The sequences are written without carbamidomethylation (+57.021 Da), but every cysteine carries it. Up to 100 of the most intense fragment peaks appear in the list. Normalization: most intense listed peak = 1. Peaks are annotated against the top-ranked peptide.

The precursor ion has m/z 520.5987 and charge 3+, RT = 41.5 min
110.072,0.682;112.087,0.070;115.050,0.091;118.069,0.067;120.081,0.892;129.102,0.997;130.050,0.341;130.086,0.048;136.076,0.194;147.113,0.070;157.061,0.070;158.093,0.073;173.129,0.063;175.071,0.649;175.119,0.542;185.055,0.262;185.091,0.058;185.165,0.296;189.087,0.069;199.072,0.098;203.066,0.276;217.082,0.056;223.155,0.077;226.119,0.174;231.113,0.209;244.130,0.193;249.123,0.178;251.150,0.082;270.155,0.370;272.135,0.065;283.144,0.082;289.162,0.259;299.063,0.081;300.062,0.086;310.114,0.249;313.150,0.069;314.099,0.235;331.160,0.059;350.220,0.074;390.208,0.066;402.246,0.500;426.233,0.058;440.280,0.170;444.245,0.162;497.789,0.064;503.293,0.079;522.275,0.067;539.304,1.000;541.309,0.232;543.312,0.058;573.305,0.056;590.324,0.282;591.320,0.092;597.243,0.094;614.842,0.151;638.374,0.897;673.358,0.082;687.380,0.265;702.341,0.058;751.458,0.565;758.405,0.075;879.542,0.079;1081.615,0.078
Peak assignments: y1 +R = 175.12 | y2 +N = 289.16 | y3 +I = 402.25 | y4 +H = 539.30 | y4^2 = 270.16 | y5 +V = 638.37 | y6 +L = 751.46 | y7^2 +K = 440.28 | y8^2 +D = 497.79 | y9 +S = 1081.62 | y9^2 = 541.31 | y10^2 +F = 614.84 | b2 +DS = 203.07 | y1-17 = 158.09 | y2-17 = 272.14 | y4-17 = 522.28 | b2-18 = 185.06 | b3-18 = 314.10 | a2 = 175.07 | int. SE-28 = 189.09 | int. SE-18 = 199.07 | int. SE = 217.08 | int. HI-28 = 223.16 | int. DK = 244.13 | int. HI = 251.15 | int. SDK-18 = 313.15 | int. SDK = 331.16 | int. LVH = 350.22 | int. SDKL = 444.25 | immonium H = 110.07 | immonium R-17 = 112.09 | immonium F = 120.08
Ranking:
1) DSEFSDKLVHINR (prob. 0.99)
Calculated mass: 1558.7740 Da | Error: +0.2 ppm | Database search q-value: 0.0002 | From protein: Small ribosomal subunit protein uS5 (rpsE, A0A1I7NCP8) | Protein positions: 17-29 | Neutral mass: 1558.774 Da | Order not shown by the fragments: D1-S2

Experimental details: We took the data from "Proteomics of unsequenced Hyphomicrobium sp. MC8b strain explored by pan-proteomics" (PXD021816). Taxonomy: Hyphomicrobium sp. MC8b. Experimental condition: strain: MC8b; material: cells; medium: mineral minimal medium; time: exponential phase; genome: PRJEB40967. The digestion used trypsin. Source instrument: Q Exactive HF.